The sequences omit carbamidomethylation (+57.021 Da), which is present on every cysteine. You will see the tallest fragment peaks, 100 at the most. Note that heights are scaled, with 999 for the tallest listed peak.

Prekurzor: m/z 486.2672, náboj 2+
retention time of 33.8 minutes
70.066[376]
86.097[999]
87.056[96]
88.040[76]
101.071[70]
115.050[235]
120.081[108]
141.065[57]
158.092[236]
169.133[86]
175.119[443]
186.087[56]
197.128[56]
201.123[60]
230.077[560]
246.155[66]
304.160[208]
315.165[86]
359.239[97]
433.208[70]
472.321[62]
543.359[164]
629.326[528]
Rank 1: ANQDAILAR
Posterior probability: 99%
Other contenders: n/a
Formula: C40H70N14O14 | Mass error: +0.3 ppm | Backbone bonds with an ion: 6 of 8 | Measured neutral mass: 970.520 Da
Labelled peaks:
| m/z | ion |
|---|---|
| 86.10 | imm L/I |
| 87.06 | imm N |
| 88.04 | imm D |
| 101.07 | imm Q |
| 158.09 | a(2) |
| 175.12 | y(1) |
| 186.09 | b(2) |
| 246.16 | y(2) |
| 359.24 | y(3) |
| 472.32 | y(4) |
| 543.36 | y(5) |

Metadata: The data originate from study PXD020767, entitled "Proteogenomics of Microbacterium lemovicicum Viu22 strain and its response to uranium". Species: Microbacterium sp. LEw-1055. Recorded for this sample: strain: Viu22. Proteins were cut into peptides with trypsin. MS used: Q Exactive HF.